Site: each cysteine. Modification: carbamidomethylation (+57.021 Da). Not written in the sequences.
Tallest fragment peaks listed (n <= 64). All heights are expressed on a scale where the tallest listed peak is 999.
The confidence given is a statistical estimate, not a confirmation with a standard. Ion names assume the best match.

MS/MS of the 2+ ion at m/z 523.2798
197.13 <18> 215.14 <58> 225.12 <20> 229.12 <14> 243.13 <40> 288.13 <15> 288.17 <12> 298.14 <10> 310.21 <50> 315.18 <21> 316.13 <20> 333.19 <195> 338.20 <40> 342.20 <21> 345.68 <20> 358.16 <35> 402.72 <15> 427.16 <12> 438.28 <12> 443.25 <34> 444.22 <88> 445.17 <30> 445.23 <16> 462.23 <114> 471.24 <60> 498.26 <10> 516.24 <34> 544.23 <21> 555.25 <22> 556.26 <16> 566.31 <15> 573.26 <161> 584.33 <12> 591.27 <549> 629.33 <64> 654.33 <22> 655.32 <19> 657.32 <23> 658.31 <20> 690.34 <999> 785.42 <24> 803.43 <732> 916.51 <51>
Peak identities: 333.19 y2 +WK | 462.23 y3 +E | 591.27 y4 +E | 690.34 y5 +V | 345.68 y5++ | 803.43 y6 +I | 916.51 y7 +L | 243.13 b2 +EL | 584.33 b5 +IVE | 315.18 y2-H2O | 444.22 y3-H2O | 573.26 y4-H2O | 785.42 y6-H2O | 225.12 b2-H2O | 338.20 b3-H2O | 566.31 b5-H2O | 215.14 a2 | 229.12 int(VE) | 288.13 int(EW-CO) | 316.13 int(EW) | 342.20 int(IVE) | 358.16 int(VEE) | 427.16 int(EEW-H2O) | 445.17 int(EEW) | 471.24 int(IVEE)
Peptide call: ELIVEEWK (near certain, 99%)
Modifications: none; Molecular formula: C49H76N10O15; Cleavages seen: 6 of 7; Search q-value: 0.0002; Species: Mycobacterium phage; Residues the ladder does not order: W7-K8

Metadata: The material is from Mycobacterium phage Bxb1. Sample details: material: purified phage particles; extract: SDS lysate, S-trap tryptic digest. For digestion, trypsin was used. Source instrument: timsTOF Pro 2.